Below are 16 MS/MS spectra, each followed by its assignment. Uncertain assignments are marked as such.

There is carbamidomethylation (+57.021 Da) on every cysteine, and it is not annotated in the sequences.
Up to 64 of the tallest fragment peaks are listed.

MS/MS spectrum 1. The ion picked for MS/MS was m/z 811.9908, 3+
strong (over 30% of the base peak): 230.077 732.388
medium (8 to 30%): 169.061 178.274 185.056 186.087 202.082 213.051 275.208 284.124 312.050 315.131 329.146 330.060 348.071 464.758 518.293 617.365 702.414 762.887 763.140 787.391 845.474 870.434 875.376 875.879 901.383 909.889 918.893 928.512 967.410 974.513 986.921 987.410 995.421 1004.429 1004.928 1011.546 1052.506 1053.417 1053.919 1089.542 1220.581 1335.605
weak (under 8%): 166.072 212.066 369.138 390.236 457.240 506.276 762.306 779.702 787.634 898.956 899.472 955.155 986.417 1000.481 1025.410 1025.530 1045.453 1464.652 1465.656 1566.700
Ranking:
1) DNVGNSS(ph)DTEDMDEIDVQDKK, 0.75
2) DNVGNS(ph)SDTEDMDEIDVQDKK, 0.10
3) DNVGNSSDT(ph)EDMDEIDVQDKK, 0.10
Too few site-determining ions to place the modification firmly.
Annotated peaks (best match): a2 at 202.082 | b2-H2O at 212.066 | b2-NH3 at 213.051 | b2 at 230.077 | y2 at 275.208 | b3 at 329.146 | b4-NH3 at 369.138 | y3 at 390.236 | y4 at 518.293 | y5 at 617.365 | y6 at 732.388 | y7 at 845.474 | y15-H3PO4++ at 875.376 | y15-H3PO4++ M+1 at 875.879 | y16-H3PO4++ at 918.893 | y8 at 974.513 | y18-H3PO4++ at 1004.429 | y18-H3PO4++ M+1 at 1004.928 | y18++ at 1053.417 | y18++ M+1 at 1053.919 | y9 at 1089.542 | y10 at 1220.581 | y11 at 1335.605 | y12 at 1464.652 | y12 M+1 at 1465.656

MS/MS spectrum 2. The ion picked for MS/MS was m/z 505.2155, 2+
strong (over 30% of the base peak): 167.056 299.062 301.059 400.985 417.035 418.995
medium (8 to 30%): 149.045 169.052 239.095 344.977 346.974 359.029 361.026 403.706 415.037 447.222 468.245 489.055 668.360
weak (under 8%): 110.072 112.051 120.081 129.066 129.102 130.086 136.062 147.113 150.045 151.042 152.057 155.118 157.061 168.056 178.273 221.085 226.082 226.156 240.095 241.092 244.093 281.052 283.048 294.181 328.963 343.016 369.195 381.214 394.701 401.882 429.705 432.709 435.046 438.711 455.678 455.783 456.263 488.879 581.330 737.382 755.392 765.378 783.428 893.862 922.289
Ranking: unidentified

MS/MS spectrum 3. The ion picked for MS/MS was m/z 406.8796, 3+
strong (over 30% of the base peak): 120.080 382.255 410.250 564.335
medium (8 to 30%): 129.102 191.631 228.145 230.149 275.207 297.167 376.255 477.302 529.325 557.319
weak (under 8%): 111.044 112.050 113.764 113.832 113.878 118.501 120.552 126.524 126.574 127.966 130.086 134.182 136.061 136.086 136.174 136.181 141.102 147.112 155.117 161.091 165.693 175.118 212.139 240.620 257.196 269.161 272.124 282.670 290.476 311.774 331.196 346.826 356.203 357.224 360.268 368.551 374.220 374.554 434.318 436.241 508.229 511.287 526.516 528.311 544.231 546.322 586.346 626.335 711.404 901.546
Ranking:
1) RAS(ph)IFSTTKK, 0.99
Molecular formula: C50H88N15O18P
Matched intensity: 72%
Annotated peaks: imm. F at 120.080 | y1-H2O at 129.102 | y1-NH3 at 130.086 | y1 at 147.112 | b2 at 228.145 | y4-H2O++ at 230.149 | y2-H2O at 257.196 | y2 at 275.207 | y5++ at 282.670 | b3-H3PO4 at 297.167 | internal TTK at 331.196 | y6++ at 356.203 | precursor-H3PO4+++ at 374.220 | y3 at 376.255 | b4-H3PO4 at 410.250 | y4 at 477.302 | b4 at 508.229 | y5-H2O at 546.322 | b5-H3PO4 at 557.319 | y5 at 564.335 | y6 at 711.404

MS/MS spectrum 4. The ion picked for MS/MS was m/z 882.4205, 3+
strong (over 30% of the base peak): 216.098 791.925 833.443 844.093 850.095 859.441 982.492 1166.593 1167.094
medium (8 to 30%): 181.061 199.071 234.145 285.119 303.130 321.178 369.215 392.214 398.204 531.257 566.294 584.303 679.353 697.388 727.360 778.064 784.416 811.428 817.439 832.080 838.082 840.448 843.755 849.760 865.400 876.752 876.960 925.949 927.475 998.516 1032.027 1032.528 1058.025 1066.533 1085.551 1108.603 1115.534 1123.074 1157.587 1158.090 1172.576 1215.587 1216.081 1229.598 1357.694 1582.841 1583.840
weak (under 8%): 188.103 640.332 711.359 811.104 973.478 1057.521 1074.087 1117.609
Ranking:
1) SQSLS(ph)VLST(ph)PKKGSSASLSTFASSK, 0.98
Molecular formula: C106H183N29O45P2
Matched intensity: 73%
Annotated peaks: a2 at 188.103 | b2-NH3 at 199.071 | b2 at 216.098 | y2 at 234.145 | b3-H2O at 285.119 | b3 at 303.130 | y3 at 321.178 | y4 at 392.214 | b4-H2O at 398.204 | b6-H3PO4 at 584.303 | y6 at 640.332 | y14++ at 679.353 | b7-H3PO4 at 697.388 | y7 at 727.360 | b8-H3PO4 at 784.416 | y16++ at 791.925 | y17-H3PO4++ at 833.443 | y8 at 840.448 | precursor-H3PO4+++ at 849.760 | precursor-H3PO4+++ M+1 at 850.095 | precursor-NH3+++ at 876.752 | y18-H3PO4++ at 876.960 | y18++ at 925.949 | y9 at 927.475 | y19-H2O++ at 973.478 | y19++ at 982.492 | y10 at 998.516 | y20++ at 1032.027 | y20++ M+1 at 1032.528 | y21-H3PO4++ at 1066.533 | y11 at 1085.551 | y21++ at 1115.534 | y22-H3PO4++ at 1123.074 | y23-H3PO4++ at 1166.593 | y23-H3PO4++ M+1 at 1167.094 | y12 at 1172.576 | y23++ at 1215.587 | y23++ M+1 at 1216.081 | y13 at 1229.598 | y14 at 1357.694 | y16 at 1582.841 | y16 M+1 at 1583.840

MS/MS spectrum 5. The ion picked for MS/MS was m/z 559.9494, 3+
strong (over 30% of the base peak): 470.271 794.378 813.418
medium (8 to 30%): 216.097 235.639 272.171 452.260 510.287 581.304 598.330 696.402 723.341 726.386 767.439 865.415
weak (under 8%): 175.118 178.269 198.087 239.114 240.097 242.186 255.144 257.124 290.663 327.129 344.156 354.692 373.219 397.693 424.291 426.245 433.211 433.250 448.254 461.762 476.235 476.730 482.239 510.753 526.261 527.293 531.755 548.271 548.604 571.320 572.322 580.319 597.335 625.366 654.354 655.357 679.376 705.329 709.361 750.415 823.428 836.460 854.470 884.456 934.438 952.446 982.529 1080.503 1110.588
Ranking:
1) KLS(ph)ISNAASQQPTPR, 0.80
2) KLSIS(ph)NAASQQPTPR, 0.15
Too few site-determining ions to place the modification firmly.
Annotated peaks (best match): y1 at 175.118 | internal SQ-H2O at 198.087 | internal SQ at 216.097 | y4++ at 235.639 | b2 at 242.186 | y2-NH3 at 255.144 | internal QQ at 257.124 | y2 at 272.171 | y5-H2O++ at 290.663 | internal SQQ at 344.156 | y6-H2O++ at 354.692 | y3 at 373.219 | b7++ at 397.693 | b4-H3PO4 at 424.291 | b8++ at 433.211 | y4-H2O at 452.260 | y4 at 470.271 | b9++ at 476.730 | y10-H2O++ at 526.261 | precursor-H3PO4+++ at 527.293 | b10-H2O++ at 531.755 | y5-H2O at 580.319 | y5-NH3 at 581.304 | y5 at 598.330 | b6-H3PO4 at 625.366 | b7-H3PO4 at 696.402 | b6-H2O at 705.329 | y6-NH3 at 709.361 | b6 at 723.341 | y6 at 726.386 | b8-H3PO4 at 767.439 | b7 at 794.378 | y7 at 813.418 | b9-H3PO4 at 854.470 | b8 at 865.415 | y8 at 884.456 | b9-H2O at 934.438 | b9 at 952.446 | b10-H3PO4 at 982.529 | b10 at 1080.503 | b11-H3PO4 at 1110.588

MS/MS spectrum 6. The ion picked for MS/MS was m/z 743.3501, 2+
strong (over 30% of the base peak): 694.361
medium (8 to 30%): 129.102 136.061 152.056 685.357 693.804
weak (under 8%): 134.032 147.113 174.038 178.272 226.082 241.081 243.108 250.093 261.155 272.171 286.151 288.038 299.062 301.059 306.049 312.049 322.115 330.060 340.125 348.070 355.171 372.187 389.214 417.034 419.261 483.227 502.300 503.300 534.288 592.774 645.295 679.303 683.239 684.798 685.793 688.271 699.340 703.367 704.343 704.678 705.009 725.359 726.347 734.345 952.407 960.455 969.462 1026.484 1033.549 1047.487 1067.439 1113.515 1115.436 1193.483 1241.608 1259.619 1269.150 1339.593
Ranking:
1) RES(ph)TEGVLDGSKK, 0.99
Molecular formula: C57H101N18O26P
Matched intensity: 44%
Annotated peaks: y1-H2O at 129.102 | y1 at 147.113 | b2 at 286.151 | b3-H3PO4 at 355.171 | y4 at 419.261 | y5 at 534.288 | b5 at 683.239 | precursor-H3PO4++ at 694.361 | precursor-H2O++ at 734.345 | b8 at 952.407 | b9-H3PO4 at 969.462 | b10-H3PO4 at 1026.484 | y10 at 1033.549 | b9 at 1067.439 | b11-H3PO4 at 1113.515 | b11-H2O at 1193.483 | b12-H3PO4 at 1241.608 | b12 at 1339.593

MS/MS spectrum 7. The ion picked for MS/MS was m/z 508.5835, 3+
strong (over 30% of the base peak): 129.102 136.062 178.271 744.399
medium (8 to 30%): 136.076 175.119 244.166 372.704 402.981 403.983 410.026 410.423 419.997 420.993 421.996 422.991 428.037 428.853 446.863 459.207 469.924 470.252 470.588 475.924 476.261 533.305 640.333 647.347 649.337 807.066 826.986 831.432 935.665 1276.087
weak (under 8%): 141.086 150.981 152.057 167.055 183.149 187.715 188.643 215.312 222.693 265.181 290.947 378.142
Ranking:
1) KLS(ph)FHSPNASSIR, 0.75
2) KLSFHS(ph)PNASSIR, 0.25
Too few site-determining ions to place the modification firmly.
Annotated peaks (best match): y1 at 175.119 | y7++ at 372.704 | precursor-H3PO4+++ at 475.924 | precursor-H3PO4+++ M+1 at 476.261 | y5 at 533.305 | y6 at 647.347 | y12-H3PO4++ at 649.337 | y7 at 744.399 | y8 at 831.432

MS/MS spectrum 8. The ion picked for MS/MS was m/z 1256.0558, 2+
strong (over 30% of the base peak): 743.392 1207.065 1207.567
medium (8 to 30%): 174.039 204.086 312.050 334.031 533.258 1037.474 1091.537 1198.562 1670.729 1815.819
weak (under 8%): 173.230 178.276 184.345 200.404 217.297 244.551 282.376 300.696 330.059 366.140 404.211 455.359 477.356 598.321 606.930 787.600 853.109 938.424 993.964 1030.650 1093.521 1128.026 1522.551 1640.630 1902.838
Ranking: none found

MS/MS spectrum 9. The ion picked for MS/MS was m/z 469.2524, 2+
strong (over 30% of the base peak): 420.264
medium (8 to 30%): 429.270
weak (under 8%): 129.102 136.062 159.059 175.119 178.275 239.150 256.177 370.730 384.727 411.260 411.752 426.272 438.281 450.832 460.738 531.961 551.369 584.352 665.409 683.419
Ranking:
1) VRIS(ph)LNR, 0.99
Molecular formula: C36H69N14O13P
Matched intensity: 76%
Annotated peaks: y1 at 175.119 | b2-NH3 at 239.150 | b2 at 256.177 | y6-H3PO4++ at 370.730 | precursor-H3PO4++ at 420.264 | b4-H3PO4 at 438.281 | precursor-NH3++ at 460.738 | b5-H3PO4 at 551.369 | y5-H3PO4 at 584.352 | b6-H3PO4 at 665.409

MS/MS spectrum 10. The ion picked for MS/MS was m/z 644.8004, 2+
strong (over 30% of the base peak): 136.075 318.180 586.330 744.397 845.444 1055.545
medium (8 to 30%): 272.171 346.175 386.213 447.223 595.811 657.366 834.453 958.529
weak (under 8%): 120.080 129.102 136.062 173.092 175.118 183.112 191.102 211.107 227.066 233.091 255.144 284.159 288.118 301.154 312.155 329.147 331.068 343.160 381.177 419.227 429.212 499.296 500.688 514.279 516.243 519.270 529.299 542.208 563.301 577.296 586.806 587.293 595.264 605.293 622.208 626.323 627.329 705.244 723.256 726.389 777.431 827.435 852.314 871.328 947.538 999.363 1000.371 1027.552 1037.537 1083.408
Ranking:
1) YS(ph)ITSASLNPR, 0.99
Molecular formula: C52H86N15O21P
Matched intensity: 62%
Annotated peaks: imm. Y at 136.075 | y1 at 175.118 | b2-H3PO4 at 233.091 | y2-NH3 at 255.144 | y2 at 272.171 | b2 at 331.068 | b3-H3PO4 at 346.175 | y3 at 386.213 | b4-H3PO4 at 447.223 | y4 at 499.296 | y10-H3PO4++ at 514.279 | y5 at 586.330 | precursor-H3PO4++ at 595.811 | b6-H3PO4 at 605.293 | y6 at 657.366 | y7-H2O at 726.389 | y7 at 744.397 | y8-H2O at 827.435 | y8 at 845.444 | y9 at 958.529 | y10-H3PO4 at 1027.552

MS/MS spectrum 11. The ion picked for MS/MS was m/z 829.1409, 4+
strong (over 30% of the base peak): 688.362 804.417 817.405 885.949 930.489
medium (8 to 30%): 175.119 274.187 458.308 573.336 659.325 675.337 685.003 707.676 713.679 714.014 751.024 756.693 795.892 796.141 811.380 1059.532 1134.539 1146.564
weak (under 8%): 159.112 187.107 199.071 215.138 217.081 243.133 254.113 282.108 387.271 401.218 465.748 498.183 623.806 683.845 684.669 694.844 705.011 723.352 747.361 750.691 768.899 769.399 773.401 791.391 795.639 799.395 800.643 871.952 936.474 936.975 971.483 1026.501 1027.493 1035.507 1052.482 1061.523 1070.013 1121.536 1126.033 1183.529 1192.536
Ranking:
1) KEDISSLILDHDLGAYTS(ph)ESEIEDDAIVR, 0.85
2) KEDISSLILDHDLGAYT(ph)SESEIEDDAIVR, 0.10
Too few site-determining ions to place the modification firmly.
Molecular formula: C138H222N35O57P
Matched intensity: 62%
Annotated peaks (best match): y1 at 175.119 | internal ES-H2O at 199.071 | internal EI-CO at 215.138 | internal ES at 217.081 | internal EI at 243.133 | y2 at 274.187 | y3 at 387.271 | y4 at 458.308 | y8++ at 465.748 | y5 at 573.336 | b12-NH3++ at 675.337 | b12++ at 683.845 | y6 at 688.362 | b14++ at 768.899 | b14++ M+1 at 769.399 | b7 at 773.401 | y7-H2O at 799.395 | b15++ at 804.417 | y7 at 817.405 | b16++ at 885.949 | y8 at 930.489 | b17++ at 936.474 | b17++ M+1 at 936.975 | b19-H3PO4++ at 1035.507 | y9 at 1059.532 | y10 at 1146.564 | b21-H2O++ at 1183.529 | b21++ at 1192.536

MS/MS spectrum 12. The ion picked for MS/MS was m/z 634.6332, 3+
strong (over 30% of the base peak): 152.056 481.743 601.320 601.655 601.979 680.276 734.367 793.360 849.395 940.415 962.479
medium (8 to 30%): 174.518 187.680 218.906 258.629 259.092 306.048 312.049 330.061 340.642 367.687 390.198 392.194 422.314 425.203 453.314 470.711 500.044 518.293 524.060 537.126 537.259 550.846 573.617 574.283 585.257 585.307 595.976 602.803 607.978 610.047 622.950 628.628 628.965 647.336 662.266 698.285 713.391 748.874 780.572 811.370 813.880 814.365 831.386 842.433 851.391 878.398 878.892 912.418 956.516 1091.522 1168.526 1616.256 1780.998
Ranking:
1) IRSS(ph)SSLELDSEKNEK, 0.45
2) IRS(ph)SSSLELDSEKNEK, 0.35
3) IRSSS(ph)SLELDSEKNEK, 0.15
Too few site-determining ions to place the modification firmly.
Annotated peaks (best match): b6-H2O++ at 340.642 | y6++ at 367.687 | y3 at 390.198 | y7++ at 425.203 | b8++ at 470.711 | y8++ at 481.743 | y4 at 518.293 | y9-H2O++ at 537.259 | precursor-H3PO4+++ at 601.979 | y10++ at 602.803 | precursor-H2O+++ at 628.628 | precursor-H2O+++ M+1 at 628.965 | y5 at 647.336 | b6-H2O at 680.276 | b6 at 698.285 | b7-H3PO4 at 713.391 | y6 at 734.367 | b7-H2O at 793.360 | b7 at 811.370 | y7-H2O at 831.386 | b8-H3PO4 at 842.433 | y7 at 849.395 | b15++ at 878.398 | b15++ M+1 at 878.892 | a8 at 912.418 | b8 at 940.415 | y8 at 962.479 | y9 at 1091.522 | b10 at 1168.526

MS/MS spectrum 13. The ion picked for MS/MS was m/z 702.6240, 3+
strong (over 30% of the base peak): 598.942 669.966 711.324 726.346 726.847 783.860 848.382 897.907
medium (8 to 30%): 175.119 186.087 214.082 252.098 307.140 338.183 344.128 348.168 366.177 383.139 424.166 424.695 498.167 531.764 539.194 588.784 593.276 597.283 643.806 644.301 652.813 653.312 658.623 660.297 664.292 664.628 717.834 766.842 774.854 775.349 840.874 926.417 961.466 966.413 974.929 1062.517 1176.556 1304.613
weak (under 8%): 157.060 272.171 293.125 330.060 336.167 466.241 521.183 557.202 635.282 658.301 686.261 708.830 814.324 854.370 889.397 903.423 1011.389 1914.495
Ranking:
1) S(ph)SGPMDFQNTIHNMQYR, 0.65
2) SS(ph)GPMDFQNTIHNMQYR, 0.35
Too few site-determining ions to place the modification firmly.
Annotated peaks (best match): b2-H3PO4 at 157.060 | y1 at 175.119 | b3-H3PO4 at 214.082 | y2 at 338.183 | internal PMD at 344.128 | y6++ at 424.695 | y3 at 466.241 | y8++ at 531.764 | b6-H3PO4 at 557.202 | y9++ at 588.784 | y4 at 597.283 | y14+++ at 598.942 | y10-H2O++ at 643.806 | y10-NH3++ at 644.301 | y10++ at 652.813 | y10++ M+1 at 653.312 | precursor-H3PO4+++ at 669.966 | y5 at 711.324 | y11-NH3++ at 717.834 | y11++ at 726.346 | y11++ M+1 at 726.847 | y12-H2O++ at 774.854 | y12-NH3++ at 775.349 | y12++ at 783.860 | y13-NH3++ at 840.874 | y6 at 848.382 | y14-NH3++ at 889.397 | y14++ at 897.907 | y15++ at 926.417 | y7 at 961.466 | y8 at 1062.517 | y9 at 1176.556 | y10 at 1304.613

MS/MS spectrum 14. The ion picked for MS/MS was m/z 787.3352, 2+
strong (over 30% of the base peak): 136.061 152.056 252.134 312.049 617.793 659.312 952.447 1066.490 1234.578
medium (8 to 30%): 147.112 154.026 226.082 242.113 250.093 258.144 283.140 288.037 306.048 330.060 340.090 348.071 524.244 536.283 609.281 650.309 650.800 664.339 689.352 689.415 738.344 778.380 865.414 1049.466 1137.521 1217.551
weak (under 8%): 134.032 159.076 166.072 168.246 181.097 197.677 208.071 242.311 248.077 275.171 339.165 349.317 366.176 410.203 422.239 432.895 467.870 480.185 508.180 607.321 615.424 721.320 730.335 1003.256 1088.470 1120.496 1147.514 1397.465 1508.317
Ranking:
1) SAT(ph)PANSSNGANFQK, 0.90
2) S(ph)ATPANSSNGANFQK, 0.05
Too few site-determining ions to place the modification firmly.
Molecular formula: C61H97N20O27P
Matched intensity: 52%
Annotated peaks (best match): y1 at 147.112 | b2 at 159.076 | b3-H3PO4 at 242.113 | y2-NH3 at 258.144 | y2 at 275.171 | internal PAN at 283.140 | b4-H3PO4 at 339.165 | b3 at 340.090 | b5-H3PO4 at 410.203 | y3 at 422.239 | a5 at 480.185 | b5 at 508.180 | b6-H3PO4 at 524.244 | y4 at 536.283 | y5 at 607.321 | y12-NH3++ at 609.281 | y12++ at 617.793 | y13-H3PO4++ at 659.312 | y6 at 664.339 | precursor-H3PO4++ at 738.344 | y7 at 778.380 | y8 at 865.414 | y9 at 952.447 | y10-NH3 at 1049.466 | y10 at 1066.490 | y11-NH3 at 1120.496 | y11 at 1137.521 | y12-NH3 at 1217.551 | y12 at 1234.578

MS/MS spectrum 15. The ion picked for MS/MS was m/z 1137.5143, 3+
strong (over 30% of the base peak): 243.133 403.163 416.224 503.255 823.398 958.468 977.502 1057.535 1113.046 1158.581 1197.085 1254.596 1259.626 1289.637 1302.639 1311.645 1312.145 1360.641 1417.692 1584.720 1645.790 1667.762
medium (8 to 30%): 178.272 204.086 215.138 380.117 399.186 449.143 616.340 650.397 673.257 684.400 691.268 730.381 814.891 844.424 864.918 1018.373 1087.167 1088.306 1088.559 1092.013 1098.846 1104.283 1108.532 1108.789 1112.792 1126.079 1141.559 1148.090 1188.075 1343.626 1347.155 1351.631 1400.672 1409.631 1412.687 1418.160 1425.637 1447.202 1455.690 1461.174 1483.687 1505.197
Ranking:
1) IECSSNPDDPIRVTT(ph)PMGTTTVNNNISPSGR, 0.95
Molecular formula: C135H225N42O55PS2
Matched intensity: 67%
Annotated peaks: a2 at 215.138 | b2 at 243.133 | internal TT(ph)P at 380.117 | b3 at 403.163 | y4 at 416.224 | internal CSSN at 449.143 | y5 at 503.255 | y6 at 616.340 | b6-H2O at 673.257 | b6 at 691.268 | y7 at 730.381 | y16-NH3++ at 814.891 | y16++ at 823.398 | y8 at 844.424 | y17-H3PO4++ at 864.918 | y9 at 958.468 | b9 at 1018.373 | y10 at 1057.535 | y20++ at 1092.013 | y11-NH3 at 1141.559 | y22-H3PO4++ at 1148.090 | y11 at 1158.581 | y22-H2O++ at 1188.075 | y22++ at 1197.085 | y23++ at 1254.596 | y12 at 1259.626 | y25-H3PO4++ at 1311.645 | y25-H3PO4++ M+1 at 1312.145 | y25-H2O++ at 1351.631 | y14-NH3 at 1400.672 | y14 at 1417.692 | y28-H3PO4++ at 1455.690 | y27++ at 1461.174 | b13 at 1483.687 | b14 at 1584.720 | y16 at 1645.790 | b15-H3PO4 at 1667.762

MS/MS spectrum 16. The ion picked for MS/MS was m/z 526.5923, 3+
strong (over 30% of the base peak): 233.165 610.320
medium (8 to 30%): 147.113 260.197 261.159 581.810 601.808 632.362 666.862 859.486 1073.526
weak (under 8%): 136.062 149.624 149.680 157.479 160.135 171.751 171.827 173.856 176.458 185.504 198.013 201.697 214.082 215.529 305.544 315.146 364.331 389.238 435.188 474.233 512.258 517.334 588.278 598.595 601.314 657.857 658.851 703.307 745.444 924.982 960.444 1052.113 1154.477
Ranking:
1) FLGS(ph)SFNIDKELK, 0.65
2) FLGSS(ph)FNIDKELK, 0.35
Too few site-determining ions to place the modification firmly.
Annotated peaks (best match): y1 at 147.113 | a2 at 233.165 | y2 at 260.197 | b2 at 261.159 | y3 at 389.238 | b5-H3PO4 at 474.233 | y4 at 517.334 | y10-H3PO4++ at 581.810 | y11-H3PO4++ at 610.320 | y5 at 632.362 | y12-H3PO4++ at 666.862 | y6 at 745.444 | y7 at 859.486

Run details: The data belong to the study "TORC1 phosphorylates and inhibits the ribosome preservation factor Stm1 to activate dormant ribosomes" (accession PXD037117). The study covers Saccharomyces cerevisiae and Homo sapiens. Instrument = Orbitrap Fusion Lumos.